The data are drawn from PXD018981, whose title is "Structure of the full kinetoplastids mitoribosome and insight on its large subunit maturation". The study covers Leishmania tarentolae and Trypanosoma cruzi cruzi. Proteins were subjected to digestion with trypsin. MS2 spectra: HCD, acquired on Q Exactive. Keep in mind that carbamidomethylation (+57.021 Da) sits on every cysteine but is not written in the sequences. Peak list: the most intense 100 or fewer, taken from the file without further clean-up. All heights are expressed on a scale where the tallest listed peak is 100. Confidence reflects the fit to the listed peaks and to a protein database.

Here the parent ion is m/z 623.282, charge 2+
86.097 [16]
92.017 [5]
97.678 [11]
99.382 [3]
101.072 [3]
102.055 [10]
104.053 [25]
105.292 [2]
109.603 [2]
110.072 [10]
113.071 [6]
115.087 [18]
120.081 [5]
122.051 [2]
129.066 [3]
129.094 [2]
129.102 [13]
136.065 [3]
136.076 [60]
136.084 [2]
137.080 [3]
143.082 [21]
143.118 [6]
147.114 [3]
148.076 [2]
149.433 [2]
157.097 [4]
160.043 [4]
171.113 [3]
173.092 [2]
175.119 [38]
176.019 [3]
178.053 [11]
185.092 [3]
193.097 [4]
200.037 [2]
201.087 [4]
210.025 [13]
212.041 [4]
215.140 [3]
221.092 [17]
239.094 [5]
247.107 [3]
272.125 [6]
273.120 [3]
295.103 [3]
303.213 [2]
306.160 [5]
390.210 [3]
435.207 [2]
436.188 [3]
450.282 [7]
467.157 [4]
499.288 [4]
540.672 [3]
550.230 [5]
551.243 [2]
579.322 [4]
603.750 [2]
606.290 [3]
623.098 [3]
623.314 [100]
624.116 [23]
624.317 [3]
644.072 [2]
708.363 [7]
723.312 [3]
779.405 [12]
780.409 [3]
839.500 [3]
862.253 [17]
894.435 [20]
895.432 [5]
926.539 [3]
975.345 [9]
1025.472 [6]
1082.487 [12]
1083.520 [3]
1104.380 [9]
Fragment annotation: y1 +R at 175.119, y2 +K at 303.213, y3 +F at 450.282, y4 +E at 579.322, y5 +E at 708.363, y6 +A at 779.405, y6(2+) at 390.210, y7 +D at 894.435, y8 +M at 1025.472, y9 +G at 1082.487, b2 +YG at 221.092, b4 +MD at 467.157, a2 at 193.097, AE-28 internal at 173.092, AE internal at 201.087, immonium E at 102.055, immonium M at 104.053, immonium F at 120.081, immonium Y at 136.076, immonium Y M+1 at 137.080, y6 M+1 at 780.409, y7 M+1 at 895.432
Candidate peptides: {"YGMDAEEFKR": "very strong, 99%"}
PTMs: none
Formula: C54H80N14O18S
Calculated monoisotopic mass: 1244.5496 Da
Cleavages seen: 9 of 9
From protein: 39S ribosomal protein L28, mitochondrial (LtaPh_3027400, A0A640KN30)
Neutral mass: 1244.549 Da